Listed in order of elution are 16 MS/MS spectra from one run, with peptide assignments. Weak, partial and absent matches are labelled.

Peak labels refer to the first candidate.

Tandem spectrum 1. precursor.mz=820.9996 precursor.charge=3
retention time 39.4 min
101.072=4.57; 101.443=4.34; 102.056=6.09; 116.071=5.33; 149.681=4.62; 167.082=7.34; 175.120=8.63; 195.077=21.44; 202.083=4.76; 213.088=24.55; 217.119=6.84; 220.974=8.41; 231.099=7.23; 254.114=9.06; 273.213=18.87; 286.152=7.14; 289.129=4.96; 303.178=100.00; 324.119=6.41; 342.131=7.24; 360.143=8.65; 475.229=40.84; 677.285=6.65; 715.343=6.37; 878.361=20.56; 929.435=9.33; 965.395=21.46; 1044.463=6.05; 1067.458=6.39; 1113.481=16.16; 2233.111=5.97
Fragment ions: 175.120 y1 +R; 303.178 y2 +Q; 475.229 y4 +GD; 677.285 y6 +SD; 878.361 y9 +GGS; 965.395 y10 +S; 231.099 b2 +(ac)-ST; 360.143 b3 +E; 715.343 b6 +AQR; 929.435 b8 +VD; 1044.463 b9 +D; 286.152 y2-NH3; 213.088 b2-H2O; 342.131 b3-H2O; 1113.481 b10-H3PO4; 102.056 a1; 202.083 int. SGG; 101.072 imm Q
Proposed sequence: (ac)-STEAQRVDDS(ph)PSTSGGSSDGDQR (probable)
Intensity explained: 74% | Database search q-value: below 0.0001 | Protein's organism: Mus musculus

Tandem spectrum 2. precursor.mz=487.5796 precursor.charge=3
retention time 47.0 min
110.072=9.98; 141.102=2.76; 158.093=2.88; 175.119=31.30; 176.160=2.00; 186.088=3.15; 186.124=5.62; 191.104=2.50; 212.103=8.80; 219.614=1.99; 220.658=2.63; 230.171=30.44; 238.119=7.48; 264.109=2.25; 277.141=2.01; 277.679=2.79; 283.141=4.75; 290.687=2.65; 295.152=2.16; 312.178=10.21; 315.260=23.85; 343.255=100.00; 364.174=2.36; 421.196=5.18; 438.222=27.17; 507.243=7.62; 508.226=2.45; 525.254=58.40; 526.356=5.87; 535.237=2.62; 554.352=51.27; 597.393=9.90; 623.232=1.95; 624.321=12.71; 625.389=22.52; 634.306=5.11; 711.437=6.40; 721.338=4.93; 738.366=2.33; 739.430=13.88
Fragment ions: 175.119 y1 +R; 312.178 y2 +H; 623.232 y5 +SGS(ph); 343.255 b1 +(tmt)-I; 554.352 b3 +PN; 625.389 b4 +A; 739.430 b5 +N; 158.093 y1-NH3; 295.152 y2-NH3; 191.104 y3-H3PO4²⁺; 438.222 y4-H3PO4; 219.614 y4-H3PO4²⁺; 525.254 y5-H3PO4; 624.321 y6-H3PO4; 738.366 y7-H3PO4; 315.260 a1; 526.356 a3; 597.393 a4; 711.437 a5; 186.088 int. NA; 212.103 int. PN; 283.141 int. PNA; 110.072 imm H; 230.171 whole tag
Proposed sequence: (tmt)-IPNANVSGS(ph)HR (secure)
Intensity explained: 88% | Protein's organism: Mus musculus

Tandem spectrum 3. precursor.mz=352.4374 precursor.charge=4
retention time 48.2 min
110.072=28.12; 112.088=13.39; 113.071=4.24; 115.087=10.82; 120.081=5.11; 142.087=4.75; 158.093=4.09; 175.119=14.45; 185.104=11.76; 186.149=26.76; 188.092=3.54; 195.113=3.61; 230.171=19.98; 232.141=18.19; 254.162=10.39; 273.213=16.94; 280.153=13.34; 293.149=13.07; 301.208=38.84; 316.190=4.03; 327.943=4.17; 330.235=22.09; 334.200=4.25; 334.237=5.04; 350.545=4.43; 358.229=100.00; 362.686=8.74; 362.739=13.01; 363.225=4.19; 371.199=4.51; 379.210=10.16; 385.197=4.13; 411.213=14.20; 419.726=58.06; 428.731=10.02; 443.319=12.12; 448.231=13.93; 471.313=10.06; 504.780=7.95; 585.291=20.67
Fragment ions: 175.119 y1 +R; 232.141 y2 +G; 379.210 y3 +F; 301.208 b1 +(tmt)-A; 358.229 b2 +G; 471.313 b3 +L; 362.739 b5²⁺ +PR; 158.093 y1-NH3; 448.231 y4-H3PO4; 585.291 y5-H3PO4; 293.149 y5-H3PO4²⁺; 371.199 y6-H3PO4²⁺; 419.726 y7-H3PO4²⁺; 504.780 y9-H3PO4²⁺; 273.213 a1; 330.235 a2; 443.319 a3; 327.943 prec-H3PO4⁴⁺; 254.162 int. PR; 110.072 imm H; 112.088 imm R-NH3; 120.081 imm F; 230.171 whole tag
Proposed sequence: (tmt)-AGLPRHS(ph)FGR (secure)
Intensity explained: 77% | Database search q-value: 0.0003 | Protein's organism: Mus musculus

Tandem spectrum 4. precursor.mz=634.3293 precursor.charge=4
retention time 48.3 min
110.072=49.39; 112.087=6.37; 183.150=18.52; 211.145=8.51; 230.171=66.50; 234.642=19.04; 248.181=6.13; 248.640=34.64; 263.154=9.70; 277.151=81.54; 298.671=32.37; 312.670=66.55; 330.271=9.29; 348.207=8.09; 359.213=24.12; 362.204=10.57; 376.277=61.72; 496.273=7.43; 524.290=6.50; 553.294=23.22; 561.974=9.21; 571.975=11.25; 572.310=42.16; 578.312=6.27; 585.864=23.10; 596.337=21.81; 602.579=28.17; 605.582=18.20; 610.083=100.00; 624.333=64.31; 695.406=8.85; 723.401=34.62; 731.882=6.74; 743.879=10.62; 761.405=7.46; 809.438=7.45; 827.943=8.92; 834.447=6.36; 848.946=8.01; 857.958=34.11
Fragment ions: 376.277 y1 +K(tmt); 359.213 b1 +(tmt)-E; 496.273 b2 +H; 248.640 b2²⁺; 553.294 b3 +G; 277.151 b3²⁺; 624.333 b4 +A; 312.670 b4²⁺; 723.401 b5 +V; 362.204 b5²⁺; 524.290 b8²⁺ +PLN; 596.337 a4; 695.406 a5; 183.150 int. PL-CO; 211.145 int. PL; 110.072 imm H; 112.087 imm R-NH3; 230.171 whole tag
Proposed sequence: (tmt)-EHGAVPLNEATRS(ph)SREDK(tmt) (outside chance); else (tmt)-EHGAVPLNEATRSS(ph)REDK(tmt) (outside chance); else (tmt)-EHGAVPLNEAT(ph)RSSREDK(tmt) (outside chance)
Protein's organism: Mus musculus

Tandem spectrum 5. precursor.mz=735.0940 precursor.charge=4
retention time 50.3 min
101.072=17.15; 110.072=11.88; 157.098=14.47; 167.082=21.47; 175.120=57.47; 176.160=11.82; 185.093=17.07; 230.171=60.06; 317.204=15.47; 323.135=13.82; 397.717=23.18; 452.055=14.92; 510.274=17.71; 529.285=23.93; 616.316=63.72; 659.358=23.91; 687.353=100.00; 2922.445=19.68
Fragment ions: 175.120 y1 +R; 397.717 y7²⁺; 510.274 y9²⁺ +PQ; 317.204 b1 +(tmt)-S; 529.285 b3 +PD; 616.316 b4 +S; 687.353 b5 +A; 659.358 a5; 157.098 int. PS-CO; 167.082 int. PS-H2O; 185.093 int. PS; 101.072 imm Q; 230.171 whole tag
Proposed sequence: (tmt)-SPDSAPSSSSASSSLSSS(ph)PQPPPRGDR (outside chance); else (tmt)-SPDSAPS(ph)SSSASSSLSSSPQPPPRGDR (outside chance); else (tmt)-SPDSAPSS(ph)SSASSSLSSSPQPPPRGDR (outside chance); else (tmt)-SPDSAPSSS(ph)SASSSLSSSPQPPPRGDR (outside chance)

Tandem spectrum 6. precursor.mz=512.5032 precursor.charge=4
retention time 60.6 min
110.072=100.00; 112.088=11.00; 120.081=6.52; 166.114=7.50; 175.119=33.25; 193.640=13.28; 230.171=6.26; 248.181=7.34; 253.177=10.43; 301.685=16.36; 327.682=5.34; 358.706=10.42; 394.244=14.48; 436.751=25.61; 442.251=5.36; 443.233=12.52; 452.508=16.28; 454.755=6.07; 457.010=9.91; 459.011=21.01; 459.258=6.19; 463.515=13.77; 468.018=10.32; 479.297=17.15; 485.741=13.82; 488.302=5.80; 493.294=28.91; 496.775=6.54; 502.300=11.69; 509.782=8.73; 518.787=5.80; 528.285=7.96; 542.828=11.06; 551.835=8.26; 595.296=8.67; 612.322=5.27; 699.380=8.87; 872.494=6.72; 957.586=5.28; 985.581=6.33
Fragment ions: 175.119 y1 +R; 166.114 y2²⁺ +R; 193.640 b1²⁺ +(tmt)-R; 485.741 b6²⁺; 442.251 y3-H2O; 443.233 y3-NH3; 518.787 y9-H3PO4²⁺; 301.685 b3-H3PO4²⁺; 358.706 b4-H3PO4²⁺; 872.494 b6-H3PO4; 436.751 b6-H3PO4²⁺; 985.581 b7-H3PO4; 493.294 b7-H3PO4²⁺; 542.828 b8-H3PO4²⁺; 110.072 imm H; 112.088 imm R-NH3; 120.081 imm F; 230.171 whole tag
Proposed sequence: (tmt)-RFS(ph)NVGLVHTS(ph)ERR (favoured); else (tmt)-RFS(ph)NVGLVHT(ph)SERR (outside chance)
Protein's organism: Mus musculus

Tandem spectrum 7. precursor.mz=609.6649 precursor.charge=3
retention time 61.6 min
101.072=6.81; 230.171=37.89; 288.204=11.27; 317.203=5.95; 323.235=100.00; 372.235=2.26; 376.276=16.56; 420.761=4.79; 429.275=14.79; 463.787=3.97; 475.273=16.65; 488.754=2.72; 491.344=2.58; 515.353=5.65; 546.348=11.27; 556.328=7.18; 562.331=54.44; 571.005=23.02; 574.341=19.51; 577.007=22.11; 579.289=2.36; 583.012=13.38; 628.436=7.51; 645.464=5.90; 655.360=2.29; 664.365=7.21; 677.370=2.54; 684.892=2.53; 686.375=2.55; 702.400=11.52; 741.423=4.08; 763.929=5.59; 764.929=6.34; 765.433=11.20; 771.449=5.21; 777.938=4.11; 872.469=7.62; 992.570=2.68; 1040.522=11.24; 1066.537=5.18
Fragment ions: 376.276 y1 +K(tmt); 645.464 y3 +LR; 323.235 y3²⁺; 429.275 y5²⁺ +PD; 317.203 b1 +(tmt)-S; 475.273 b3 +TG; 574.341 b4 +V; 702.400 b5 +Q; 515.353 y2-NH3; 628.436 y3-NH3; 372.235 y4-NH3²⁺; 420.761 y5-NH3²⁺; 463.787 y6-H3PO4²⁺; 556.328 b4-H2O; 872.469 b7-H3PO4; 677.370 b11-H3PO4²⁺; 546.348 a4; 577.007 prec-H3PO4³⁺; 101.072 imm Q; 230.171 whole tag
Proposed sequence: (tmt)-STGVQTS(ph)PDLRK(tmt) (probable)
Intensity explained: 63% | Protein's organism: Mus musculus

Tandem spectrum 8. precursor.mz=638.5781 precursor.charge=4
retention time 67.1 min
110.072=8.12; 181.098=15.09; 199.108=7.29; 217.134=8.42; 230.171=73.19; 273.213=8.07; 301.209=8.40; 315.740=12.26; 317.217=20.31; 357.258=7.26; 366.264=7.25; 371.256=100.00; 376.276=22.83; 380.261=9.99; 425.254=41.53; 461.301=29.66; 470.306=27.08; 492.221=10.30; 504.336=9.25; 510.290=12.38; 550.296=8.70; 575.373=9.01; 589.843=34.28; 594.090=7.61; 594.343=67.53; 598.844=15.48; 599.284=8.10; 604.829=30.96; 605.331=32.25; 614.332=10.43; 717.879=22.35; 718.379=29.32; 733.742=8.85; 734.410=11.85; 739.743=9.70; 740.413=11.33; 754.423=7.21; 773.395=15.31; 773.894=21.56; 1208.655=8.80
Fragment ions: 376.276 y1 +K(tmt); 317.217 y3²⁺ +TR; 425.254 y5²⁺ +SE; 1208.655 y8 +PFD; 604.829 y8²⁺; 717.879 y10²⁺ +PE; 301.209 b1 +(tmt)-A; 371.256 b3-H3PO4²⁺; 510.290 b5-H3PO4²⁺; 273.213 a1; 230.171 whole tag; 605.331 y8²⁺ M+1; 718.379 y10²⁺ M+1
Proposed sequence: (tmt)-AK(tmt)T(ph)PT(ph)PEPFDSETRK(tmt) (secure)
Intensity explained: 51% | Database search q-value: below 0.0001 | Protein's organism: Mus musculus

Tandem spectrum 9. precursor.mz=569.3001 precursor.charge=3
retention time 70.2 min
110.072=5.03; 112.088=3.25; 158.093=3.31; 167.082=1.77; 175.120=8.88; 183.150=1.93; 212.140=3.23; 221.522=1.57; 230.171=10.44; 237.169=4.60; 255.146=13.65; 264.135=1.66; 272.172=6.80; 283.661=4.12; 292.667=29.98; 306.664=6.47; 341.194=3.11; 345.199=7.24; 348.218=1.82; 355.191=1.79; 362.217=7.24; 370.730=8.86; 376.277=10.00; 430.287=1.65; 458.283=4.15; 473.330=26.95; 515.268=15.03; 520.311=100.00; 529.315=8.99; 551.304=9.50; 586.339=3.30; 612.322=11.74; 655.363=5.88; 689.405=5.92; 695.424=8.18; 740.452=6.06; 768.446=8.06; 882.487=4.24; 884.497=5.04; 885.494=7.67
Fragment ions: 376.277 y1 +K(tmt); 473.330 y2 +P; 237.169 y2²⁺; 689.405 y4 +SE; 515.268 b3-H3PO4; 612.322 b4-H3PO4; 230.171 whole tag
Proposed sequence: (tmt)-SES(ph)PPPLSEPK(tmt) (probable); else (tmt)-S(ph)ESPPPLSEPK(tmt) (outside chance)
Intensity explained: 22% | Protein's organism: Mus musculus

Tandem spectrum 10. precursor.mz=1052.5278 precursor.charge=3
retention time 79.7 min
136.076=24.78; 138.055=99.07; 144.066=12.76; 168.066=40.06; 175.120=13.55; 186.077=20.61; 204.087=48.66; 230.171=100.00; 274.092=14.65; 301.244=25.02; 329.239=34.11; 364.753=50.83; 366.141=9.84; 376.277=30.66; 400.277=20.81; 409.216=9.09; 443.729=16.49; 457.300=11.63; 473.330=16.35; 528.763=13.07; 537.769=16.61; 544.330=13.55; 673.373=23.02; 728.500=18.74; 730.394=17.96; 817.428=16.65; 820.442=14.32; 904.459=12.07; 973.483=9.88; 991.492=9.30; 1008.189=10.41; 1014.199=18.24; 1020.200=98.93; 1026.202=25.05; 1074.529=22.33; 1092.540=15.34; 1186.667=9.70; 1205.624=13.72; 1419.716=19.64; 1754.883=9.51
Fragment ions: 376.277 y1 +K(tmt); 728.500 y4 +PVR; 364.753 y4²⁺; 329.239 b1 +(tmt)-V; 400.277 b2 +A; 457.300 b3 +G; 544.330 b4 +S; 673.373 b5 +E; 730.394 b6 +G; 817.428 b7 +S; 904.459 b8 +S; 991.492 b9 +S; 1092.540 b10 +T; 1205.624 b11 +L; 1419.716 b13 +VD; 1186.667 y10-H3PO4; 973.483 b9-H2O; 1074.529 b10-H2O; 301.244 a1; 136.076 imm Y; 230.171 whole tag
Proposed sequence: (tmt)-VAGSEGSSSTLVDYTSTSSTGGS(ph)PVRK(tmt) (favoured); else (tmt)-VAGSEGSSSTLVDYTSTSS(ph)TGGSPVRK(tmt) (outside chance); else (tmt)-VAGSEGSSSTLVDYTSTS(ph)STGGSPVRK(tmt) (outside chance); else (tmt)-VAGSEGSSSTLVDYTSTSST(ph)GGSPVRK(tmt) (outside chance)
Protein's organism: Mus musculus

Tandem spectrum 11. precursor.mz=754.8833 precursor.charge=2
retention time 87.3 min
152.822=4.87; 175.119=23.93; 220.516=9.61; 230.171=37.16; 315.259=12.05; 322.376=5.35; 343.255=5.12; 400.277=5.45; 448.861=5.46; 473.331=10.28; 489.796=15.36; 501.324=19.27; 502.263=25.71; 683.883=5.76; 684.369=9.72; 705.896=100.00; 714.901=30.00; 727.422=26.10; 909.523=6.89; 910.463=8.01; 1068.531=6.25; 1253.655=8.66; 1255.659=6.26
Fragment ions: 175.119 y1 +R; 502.263 y4 +PTE; 343.255 b1 +(tmt)-L; 400.277 b2 +G; 501.324 b3 +T; 727.422 b5 +PE; 684.369 y6-H3PO4; 910.463 y8-H3PO4; 1068.531 y10-H3PO4; 909.523 b7-H3PO4; 315.259 a1; 473.331 a3; 705.896 prec-H3PO4²⁺; 230.171 whole tag
Proposed sequence: (tmt)-LGTPELS(ph)PTER (secure)
Intensity explained: 76% | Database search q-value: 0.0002 | Protein's organism: Mus musculus

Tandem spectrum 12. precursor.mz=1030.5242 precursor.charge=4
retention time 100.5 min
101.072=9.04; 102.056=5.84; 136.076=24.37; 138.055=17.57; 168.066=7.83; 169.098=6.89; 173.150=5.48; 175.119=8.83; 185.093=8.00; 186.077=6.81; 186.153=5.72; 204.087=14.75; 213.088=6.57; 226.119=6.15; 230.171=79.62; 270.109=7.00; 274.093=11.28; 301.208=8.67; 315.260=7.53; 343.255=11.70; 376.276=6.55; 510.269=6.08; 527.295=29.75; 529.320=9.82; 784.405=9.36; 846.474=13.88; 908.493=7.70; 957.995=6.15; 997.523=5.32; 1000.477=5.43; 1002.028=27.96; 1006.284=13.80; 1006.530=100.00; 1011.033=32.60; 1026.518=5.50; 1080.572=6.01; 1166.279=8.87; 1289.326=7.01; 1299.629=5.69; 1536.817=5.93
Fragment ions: 175.119 y1 +R; 527.295 y5; 1011.033 y18²⁺; 343.255 b1 +(tmt)-L; 529.320 b3 +GE; 510.269 y5-NH3; 1002.028 y18-H2O²⁺; 784.405 b6-H3PO4; 1000.477 b8-H3PO4; 1299.629 b11-H3PO4; 315.260 a1; 102.056 imm E; 230.171 whole tag
Proposed sequence: (tmt)-LGEAS(ph)DSELADADK(tmt)ASVASEVSTTSSTSK(tmt)PPTGR (uncertain); else (tmt)-LGEASDS(ph)ELADADK(tmt)ASVASEVSTTSSTSK(tmt)PPTGR (outside chance)

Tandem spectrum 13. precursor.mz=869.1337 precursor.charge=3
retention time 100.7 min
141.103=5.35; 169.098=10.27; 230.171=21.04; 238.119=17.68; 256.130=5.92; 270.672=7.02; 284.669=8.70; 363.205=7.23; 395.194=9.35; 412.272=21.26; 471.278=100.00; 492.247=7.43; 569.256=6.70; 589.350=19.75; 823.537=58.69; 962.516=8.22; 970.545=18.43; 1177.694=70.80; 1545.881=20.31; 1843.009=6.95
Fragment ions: 823.537 y5; 412.272 y5²⁺; 1177.694 y8 +PQE; 589.350 y8²⁺; 970.545 y16²⁺; 569.256 b3 +(tmt)-SAT(ph); 471.278 b3-H3PO4; 962.516 b8-H3PO4; 141.103 int. PA-CO; 169.098 int. PA; 238.119 int. PAS-H2O; 256.130 int. PAS; 363.205 int. PPPA; 395.194 int. PPAE; 492.247 int. PPPAE; 230.171 whole tag
Proposed sequence: (tmt)-SAT(ph)PPPAEPASLPQEPPK(tmt)PR (uncertain); else (tmt)-S(ph)ATPPPAEPASLPQEPPK(tmt)PR (outside chance)
Protein's organism: Mus musculus

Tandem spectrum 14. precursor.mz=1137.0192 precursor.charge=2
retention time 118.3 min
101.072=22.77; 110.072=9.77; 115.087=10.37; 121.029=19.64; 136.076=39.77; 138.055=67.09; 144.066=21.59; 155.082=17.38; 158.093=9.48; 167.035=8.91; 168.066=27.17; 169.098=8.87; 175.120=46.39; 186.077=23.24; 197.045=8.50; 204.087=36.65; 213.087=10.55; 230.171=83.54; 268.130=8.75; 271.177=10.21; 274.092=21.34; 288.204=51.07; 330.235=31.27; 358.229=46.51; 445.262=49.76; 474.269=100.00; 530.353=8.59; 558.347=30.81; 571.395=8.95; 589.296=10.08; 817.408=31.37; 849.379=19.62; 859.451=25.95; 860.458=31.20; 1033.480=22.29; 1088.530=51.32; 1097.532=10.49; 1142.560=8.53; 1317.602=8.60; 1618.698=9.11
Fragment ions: 175.120 y1 +R; 288.204 y2 +I; 474.269 y4 +GE; 589.296 y5 +D; 817.408 y7 +VE; 1033.480 y9 +TD; 358.229 b1 +(tmt)-Q; 445.262 b2 +S; 558.347 b3 +L; 859.451 b5 +WD; 158.093 y1-NH3; 271.177 y2-NH3; 330.235 a1; 530.353 a3; 101.072 imm Q; 230.171 whole tag
Proposed sequence: (tmt)-QSLWDVS(ph)DTDVEDGEIR (secure)
Intensity explained: 54% | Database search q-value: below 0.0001 | Protein's organism: Mus musculus

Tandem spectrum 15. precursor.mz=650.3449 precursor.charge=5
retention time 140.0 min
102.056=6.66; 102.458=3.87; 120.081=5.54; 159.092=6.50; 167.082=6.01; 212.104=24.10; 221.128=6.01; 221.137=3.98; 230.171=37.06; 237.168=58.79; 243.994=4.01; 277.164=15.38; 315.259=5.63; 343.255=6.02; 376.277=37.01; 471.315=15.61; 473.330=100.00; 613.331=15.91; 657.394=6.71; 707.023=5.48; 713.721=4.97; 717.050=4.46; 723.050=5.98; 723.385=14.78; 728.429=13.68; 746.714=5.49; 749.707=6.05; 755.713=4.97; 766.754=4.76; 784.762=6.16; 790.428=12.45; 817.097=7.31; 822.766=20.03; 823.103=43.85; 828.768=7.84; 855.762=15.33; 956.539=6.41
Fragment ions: 376.277 y1 +K(tmt); 473.330 y2 +P; 237.168 y2²⁺; 343.255 b1 +(tmt)-L; 471.315 b2 +Q; 657.394 b3 +W; 728.429 b4 +A; 956.539 b6 +ID; 755.713 b16³⁺; 315.259 a1; 212.104 int. PN; 102.056 imm E; 159.092 imm W; 230.171 whole tag
Proposed sequence: (tmt)-LQWAIDEEELRRSLS(ph)ELADPNPK(tmt) (uncertain); else (tmt)-LQWAIDEEELRRS(ph)LSELADPNPK(tmt) (uncertain)
Protein's organism: Mus musculus

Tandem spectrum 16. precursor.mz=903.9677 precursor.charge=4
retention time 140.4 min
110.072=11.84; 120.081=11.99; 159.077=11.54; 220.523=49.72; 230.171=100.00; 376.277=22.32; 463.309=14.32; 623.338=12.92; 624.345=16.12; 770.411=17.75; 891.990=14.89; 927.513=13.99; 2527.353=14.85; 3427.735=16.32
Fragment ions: 376.277 y1 +K(tmt); 463.309 y2 +S; 623.338 y3 +C(cam); 770.411 y4 +F; 891.990 y11²⁺; 927.513 y12²⁺ +A; 120.081 imm F; 230.171 whole tag
Proposed sequence: (tmt)-QNS(ph)TTTGVSVIM(ox)NTALDK(tmt)EGQIFC(cam)SK(tmt) (outside chance); else (tmt)-QNSTTTGVS(ph)VIM(ox)NTALDK(tmt)EGQIFC(cam)SK(tmt) (outside chance); else (tmt)-QNSTTT(ph)GVSVIM(ox)NTALDK(tmt)EGQIFC(cam)SK(tmt) (outside chance); else (tmt)-QNSTT(ph)TGVSVIM(ox)NTALDK(tmt)EGQIFC(cam)SK(tmt) (outside chance)

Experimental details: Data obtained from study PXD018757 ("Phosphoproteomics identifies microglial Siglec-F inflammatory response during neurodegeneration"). Organism(s): Mus musculus. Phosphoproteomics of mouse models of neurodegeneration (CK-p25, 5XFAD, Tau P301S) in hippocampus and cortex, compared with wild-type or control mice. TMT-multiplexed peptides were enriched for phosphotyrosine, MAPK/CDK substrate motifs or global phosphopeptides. Sample details: method: TMT labelled, phosphopeptide enrichment, LC-MS/MS. Digestion of the proteins employed trypsin. Peptide fragmentation: HCD.